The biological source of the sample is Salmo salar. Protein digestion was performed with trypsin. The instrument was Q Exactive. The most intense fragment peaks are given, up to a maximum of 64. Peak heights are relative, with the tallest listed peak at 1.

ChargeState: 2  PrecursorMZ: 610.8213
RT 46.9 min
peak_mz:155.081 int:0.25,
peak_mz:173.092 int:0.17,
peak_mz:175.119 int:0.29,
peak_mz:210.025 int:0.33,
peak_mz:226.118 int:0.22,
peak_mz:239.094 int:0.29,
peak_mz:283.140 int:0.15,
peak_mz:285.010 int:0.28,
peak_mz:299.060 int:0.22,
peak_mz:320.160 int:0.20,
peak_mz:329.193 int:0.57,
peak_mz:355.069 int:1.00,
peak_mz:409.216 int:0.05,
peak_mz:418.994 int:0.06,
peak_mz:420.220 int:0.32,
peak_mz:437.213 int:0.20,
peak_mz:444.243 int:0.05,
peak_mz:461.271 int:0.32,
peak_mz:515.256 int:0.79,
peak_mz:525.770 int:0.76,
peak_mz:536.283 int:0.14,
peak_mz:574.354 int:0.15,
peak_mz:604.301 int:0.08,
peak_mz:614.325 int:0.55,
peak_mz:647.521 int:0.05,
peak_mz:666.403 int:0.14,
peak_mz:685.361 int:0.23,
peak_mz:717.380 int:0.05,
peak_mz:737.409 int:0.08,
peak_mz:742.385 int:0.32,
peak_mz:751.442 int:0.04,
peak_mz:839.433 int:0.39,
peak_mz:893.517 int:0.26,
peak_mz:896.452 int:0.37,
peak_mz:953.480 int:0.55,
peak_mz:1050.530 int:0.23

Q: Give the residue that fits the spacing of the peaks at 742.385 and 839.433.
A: The two peaks differ by 97.048; this matches proline (P), residue mass 97.053.

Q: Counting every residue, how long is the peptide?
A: Peptide length = 14 residues.

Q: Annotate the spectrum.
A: 155.081 internal-PG | 175.119 y1 | 226.118 internal-PGA | 283.140 internal-GPGA | 329.193 y3 | 420.220 y9^2+ | 437.213 internal-PGGPGA | 515.256 y5 | 525.770 y12^2+ | 536.283 b7 | 614.325 y6 | 685.361 y7 | 742.385 y8 | 839.433 y9 | 896.452 y10 | 953.480 y11 | 1050.530 y12

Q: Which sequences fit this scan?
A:
- GLPGGPGAVGEPGR: 99%

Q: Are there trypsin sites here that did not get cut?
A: No site was missed.

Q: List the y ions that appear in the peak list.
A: y1, y3, y5, y6, y7, y8, y9, y10, y11 and y12.

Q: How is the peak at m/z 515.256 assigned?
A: Identity of m/z 515.256: y5 - the last 5 residues (GEPGR), charge 1+.

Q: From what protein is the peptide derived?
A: Collagen alpha-2(I) chain isoform X1 (LOC106588939, A0A1S3Q205), residues 877 to 890 (not unique: other genes encoding it, 1).